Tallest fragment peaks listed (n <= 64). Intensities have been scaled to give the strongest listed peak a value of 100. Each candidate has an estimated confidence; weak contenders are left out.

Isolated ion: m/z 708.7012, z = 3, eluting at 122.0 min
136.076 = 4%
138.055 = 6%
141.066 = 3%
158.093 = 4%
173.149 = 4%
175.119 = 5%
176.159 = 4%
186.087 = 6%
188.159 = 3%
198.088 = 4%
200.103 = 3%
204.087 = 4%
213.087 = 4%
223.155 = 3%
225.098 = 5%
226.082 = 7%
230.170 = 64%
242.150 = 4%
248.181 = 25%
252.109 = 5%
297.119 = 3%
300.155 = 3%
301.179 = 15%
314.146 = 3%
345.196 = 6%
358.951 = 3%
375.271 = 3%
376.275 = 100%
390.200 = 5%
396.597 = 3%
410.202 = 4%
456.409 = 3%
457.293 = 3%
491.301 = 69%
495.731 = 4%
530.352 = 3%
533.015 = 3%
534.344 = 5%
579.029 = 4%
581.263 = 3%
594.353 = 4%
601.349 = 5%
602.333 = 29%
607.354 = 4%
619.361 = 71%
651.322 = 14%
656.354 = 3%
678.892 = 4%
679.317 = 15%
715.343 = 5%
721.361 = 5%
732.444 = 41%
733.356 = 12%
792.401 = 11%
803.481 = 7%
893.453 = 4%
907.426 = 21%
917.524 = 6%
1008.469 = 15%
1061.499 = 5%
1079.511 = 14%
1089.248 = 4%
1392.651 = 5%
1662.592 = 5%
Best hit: ADLQNHLDTAQNALQDK[TMT6plex] - very high, 99%
Elemental formula: C86[13C]4H147N26[15N]O32
Error: +0.4 ppm
Matched intensity: 75%
Bond coverage: 12 of 16
Source protein: Early endosome antigen 1 (EEA1, Q15075)
Residues: 663-679
Ions assigned: y1+ (376.275), y3+ (619.361), y2+ (491.301), intact tag (230.170), y4+ (732.444), y3-NH3+ (602.333), b8+ (907.426), y3-H2O++ (301.179), b6+ (679.317), b9+ (1008.469), a6+ (651.322), b10+ (1079.511), b7+ (792.401), y5+ (803.481), internal NA (186.087), y6+ (917.524), b13+ (1392.651), y3-H2O+ (601.349), b10-H2O+ (1061.499), internal NH (252.109), internal NA-CO (158.093), internal LQ (242.150), b4-H2O+ (410.202), b9-H2O++ (495.731), b3+ (300.155), internal AQN (314.146), internal AQ (200.103)

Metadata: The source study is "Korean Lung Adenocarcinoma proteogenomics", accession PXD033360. The sample under study is from Homo sapiens. Sample conditions: material: lung tissue; clinical group: never-smoker lung adenocarcinoma without EGFR or ALK alteration; extract: tryptic peptides, high-pH reversed-phase fraction, global proteome; fraction: 17. The protease used was trypsin. Instrument = Q Exactive; fragmentation = HCD.